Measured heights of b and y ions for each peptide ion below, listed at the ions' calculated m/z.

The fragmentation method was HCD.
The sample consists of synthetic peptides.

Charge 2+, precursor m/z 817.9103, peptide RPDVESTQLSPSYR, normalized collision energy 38
mass_to_charge 175.12 | int 100 | ann y1
mass_to_charge 254.16 | int 30 | ann b2
mass_to_charge 338.18 | int 18 | ann y2
mass_to_charge 369.19 | int 73 | ann b3
mass_to_charge 522.27 | int 21 | ann y4
mass_to_charge 597.30 | int 24 | ann b5
mass_to_charge 609.30 | int 21 | ann y5
mass_to_charge 913.44 | int 36 | ann b8
mass_to_charge 1113.55 | int 27 | ann b10
mass_to_charge 1167.56 | int 30 | ann y10
mass_to_charge 1266.63 | int 39 | ann y11
mass_to_charge 1381.66 | int 21 | ann y12
mass_to_charge 1478.71 | int 45 | ann y13

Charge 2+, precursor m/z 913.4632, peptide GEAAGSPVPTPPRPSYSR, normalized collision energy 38
mass_to_charge 175.12 | int 70 | ann y1
mass_to_charge 187.07 | int 59 | ann b2
mass_to_charge 258.11 | int 91 | ann b3
mass_to_charge 262.15 | int 19 | ann y2
mass_to_charge 329.15 | int 19 | ann b4
mass_to_charge 473.20 | int 24 | ann b6
mass_to_charge 579.31 | int 80 | ann y10++
mass_to_charge 609.30 | int 78 | ann y5
mass_to_charge 669.32 | int 9 | ann b8
mass_to_charge 677.37 | int 85 | ann y12++
mass_to_charge 720.88 | int 30 | ann y13++
mass_to_charge 749.39 | int 33 | ann y14++
mass_to_charge 784.91 | int 31 | ann y15++
mass_to_charge 820.43 | int 100 | ann y16++
mass_to_charge 959.51 | int 26 | ann y8
mass_to_charge 1157.61 | int 44 | ann y10
mass_to_charge 1217.63 | int 7 | ann b13
mass_to_charge 1353.73 | int 19 | ann y12

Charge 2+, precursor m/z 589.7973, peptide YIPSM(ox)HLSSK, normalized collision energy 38
mass_to_charge 147.11 | int 26 | ann y1
mass_to_charge 234.14 | int 26 | ann y2
mass_to_charge 277.15 | int 14 | ann b2
mass_to_charge 321.18 | int 40 | ann y3
mass_to_charge 403.20 | int 17 | ann y7++
mass_to_charge 434.26 | int 29 | ann y4
mass_to_charge 451.72 | int 100 | ann y8++
mass_to_charge 571.32 | int 51 | ann y5
mass_to_charge 718.36 | int 20 | ann y6
mass_to_charge 805.39 | int 51 | ann y7
mass_to_charge 902.44 | int 80 | ann y8

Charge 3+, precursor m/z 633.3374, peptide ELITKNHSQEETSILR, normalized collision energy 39
mass_to_charge 175.12 | int 100 | ann y1
mass_to_charge 243.13 | int 48 | ann b2
mass_to_charge 288.20 | int 20 | ann y2
mass_to_charge 401.29 | int 13 | ann y3
mass_to_charge 488.32 | int 28 | ann y4
mass_to_charge 526.28 | int 4 | ann b9++
mass_to_charge 589.37 | int 49 | ann y5
mass_to_charge 600.30 | int 18 | ann y10++
mass_to_charge 657.33 | int 9 | ann y11++
mass_to_charge 718.41 | int 42 | ann y6
mass_to_charge 721.37 | int 10 | ann y12++
mass_to_charge 771.90 | int 51 | ann y13++
mass_to_charge 828.44 | int 9 | ann y14++
mass_to_charge 847.45 | int 44 | ann y7
mass_to_charge 975.51 | int 32 | ann y8
mass_to_charge 1062.54 | int 56 | ann y9
mass_to_charge 1199.60 | int 19 | ann y10
mass_to_charge 1313.64 | int 12 | ann y11

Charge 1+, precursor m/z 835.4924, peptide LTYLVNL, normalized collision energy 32
mass_to_charge 215.14 | int 13 | ann b2
mass_to_charge 246.14 | int 20 | ann y2
mass_to_charge 345.21 | int 7 | ann y3
mass_to_charge 378.20 | int 100 | ann b3
mass_to_charge 491.29 | int 35 | ann b4
mass_to_charge 590.35 | int 9 | ann b5
mass_to_charge 704.40 | int 3 | ann b6

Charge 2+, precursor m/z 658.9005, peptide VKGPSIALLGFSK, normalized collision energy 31
mass_to_charge 147.11 | int 9 | ann y1
mass_to_charge 228.17 | int 31 | ann b2
mass_to_charge 234.14 | int 14 | ann y2
mass_to_charge 285.19 | int 6 | ann b3
mass_to_charge 327.20 | int 2 | ann b7++
mass_to_charge 381.21 | int 3 | ann y3
mass_to_charge 438.23 | int 17 | ann y4
mass_to_charge 516.81 | int 6 | ann y10++
mass_to_charge 545.32 | int 3 | ann y11++
mass_to_charge 551.32 | int 12 | ann y5
mass_to_charge 582.36 | int 3 | ann b6
mass_to_charge 609.37 | int 52 | ann y12++
mass_to_charge 653.40 | int 3 | ann b7
mass_to_charge 664.40 | int 10 | ann y6
mass_to_charge 735.44 | int 18 | ann y7
mass_to_charge 766.48 | int 3 | ann b8
mass_to_charge 848.52 | int 4 | ann y8
mass_to_charge 879.57 | int 4 | ann b9
mass_to_charge 935.56 | int 6 | ann y9
mass_to_charge 936.59 | int 6 | ann b10
mass_to_charge 1032.61 | int 19 | ann y10
mass_to_charge 1083.66 | int 4 | ann b11
mass_to_charge 1089.63 | int 100 | ann y11

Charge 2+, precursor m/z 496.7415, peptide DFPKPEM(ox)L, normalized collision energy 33
mass_to_charge 132.10 | int 30 | ann y1
mass_to_charge 263.10 | int 23 | ann b2
mass_to_charge 279.14 | int 21 | ann y2
mass_to_charge 365.69 | int 69 | ann y6++
mass_to_charge 408.18 | int 3 | ann y3
mass_to_charge 505.23 | int 100 | ann y4
mass_to_charge 633.33 | int 12 | ann y5
mass_to_charge 714.35 | int 5 | ann b6
mass_to_charge 730.38 | int 79 | ann y6

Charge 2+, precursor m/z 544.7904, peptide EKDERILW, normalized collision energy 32
mass_to_charge 205.10 | int 100 | ann y1
mass_to_charge 258.14 | int 7 | ann b2
mass_to_charge 318.18 | int 14 | ann y2
mass_to_charge 442.75 | int 18 | ann b7++
mass_to_charge 480.27 | int 16 | ann y7++
mass_to_charge 587.37 | int 9 | ann y4
mass_to_charge 658.32 | int 7 | ann b5
mass_to_charge 716.41 | int 26 | ann y5
mass_to_charge 771.40 | int 44 | ann b6
mass_to_charge 831.44 | int 94 | ann y6
mass_to_charge 884.48 | int 22 | ann b7

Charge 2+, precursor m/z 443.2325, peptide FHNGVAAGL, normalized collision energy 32
mass_to_charge 132.10 | int 94 | ann y1
mass_to_charge 189.12 | int 100 | ann y2
mass_to_charge 260.16 | int 9 | ann y3
mass_to_charge 285.13 | int 44 | ann b2
mass_to_charge 313.66 | int 2 | ann b6++
mass_to_charge 399.18 | int 14 | ann b3
mass_to_charge 456.20 | int 18 | ann b4
mass_to_charge 555.27 | int 27 | ann b5
mass_to_charge 626.30 | int 45 | ann b6
mass_to_charge 697.34 | int 18 | ann b7
mass_to_charge 754.36 | int 18 | ann b8

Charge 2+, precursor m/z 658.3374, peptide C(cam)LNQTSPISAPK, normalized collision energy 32
mass_to_charge 147.11 | int 11 | ann y1
mass_to_charge 244.17 | int 100 | ann y2
mass_to_charge 274.12 | int 88 | ann b2
mass_to_charge 306.69 | int 3 | ann y6++
mass_to_charge 315.20 | int 28 | ann y3
mass_to_charge 388.16 | int 49 | ann b3
mass_to_charge 402.23 | int 48 | ann y4
mass_to_charge 515.32 | int 3 | ann y5
mass_to_charge 516.22 | int 17 | ann b4
mass_to_charge 521.78 | int 2 | ann y10++
mass_to_charge 578.32 | int 1 | ann y11++
mass_to_charge 612.37 | int 70 | ann y6
mass_to_charge 617.27 | int 5 | ann b5
mass_to_charge 699.40 | int 66 | ann y7
mass_to_charge 704.30 | int 3 | ann b6
mass_to_charge 800.45 | int 86 | ann y8
mass_to_charge 928.51 | int 32 | ann y9
mass_to_charge 1042.55 | int 99 | ann y10
mass_to_charge 1155.64 | int 4 | ann y11

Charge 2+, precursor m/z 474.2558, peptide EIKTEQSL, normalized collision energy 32
mass_to_charge 132.10 | int 100 | ann y1
mass_to_charge 219.13 | int 91 | ann y2
mass_to_charge 243.13 | int 6 | ann b2
mass_to_charge 347.19 | int 4 | ann y3
mass_to_charge 371.23 | int 4 | ann b3
mass_to_charge 472.28 | int 6 | ann b4
mass_to_charge 476.24 | int 1 | ann y4
mass_to_charge 705.38 | int 42 | ann y6
mass_to_charge 729.38 | int 9 | ann b6
mass_to_charge 816.41 | int 6 | ann b7
mass_to_charge 818.46 | int 3 | ann y7

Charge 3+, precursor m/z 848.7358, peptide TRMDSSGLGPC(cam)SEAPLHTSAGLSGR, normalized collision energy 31
mass_to_charge 175.12 | int 17 | ann y1
mass_to_charge 232.14 | int 8 | ann y2
mass_to_charge 319.17 | int 8 | ann y3
mass_to_charge 443.23 | int 46 | ann y9++
mass_to_charge 489.28 | int 17 | ann y5
mass_to_charge 501.74 | int 17 | ann b10++
mass_to_charge 504.22 | int 29 | ann b4
mass_to_charge 548.30 | int 42 | ann y11++
mass_to_charge 560.32 | int 21 | ann y6
mass_to_charge 581.75 | int 8 | ann b11++
mass_to_charge 583.82 | int 25 | ann y12++
mass_to_charge 591.26 | int 12 | ann b5
mass_to_charge 647.35 | int 54 | ann y7
mass_to_charge 648.34 | int 17 | ann y13++
mass_to_charge 678.29 | int 8 | ann b6
mass_to_charge 735.31 | int 17 | ann b7
mass_to_charge 748.39 | int 100 | ann y8
mass_to_charge 820.40 | int 33 | ann y16++
mass_to_charge 848.39 | int 58 | ann b8
mass_to_charge 848.91 | int 62 | ann y17++
mass_to_charge 885.45 | int 54 | ann y9
mass_to_charge 898.91 | int 8 | ann b17++
mass_to_charge 905.41 | int 75 | ann b9
mass_to_charge 998.54 | int 12 | ann y10
mass_to_charge 1095.59 | int 100 | ann y11
mass_to_charge 1162.50 | int 8 | ann b11
mass_to_charge 1166.63 | int 29 | ann y12
mass_to_charge 1378.57 | int 29 | ann b13
mass_to_charge 1382.70 | int 12 | ann y14
mass_to_charge 1449.61 | int 29 | ann b14
mass_to_charge 1659.75 | int 8 | ann b16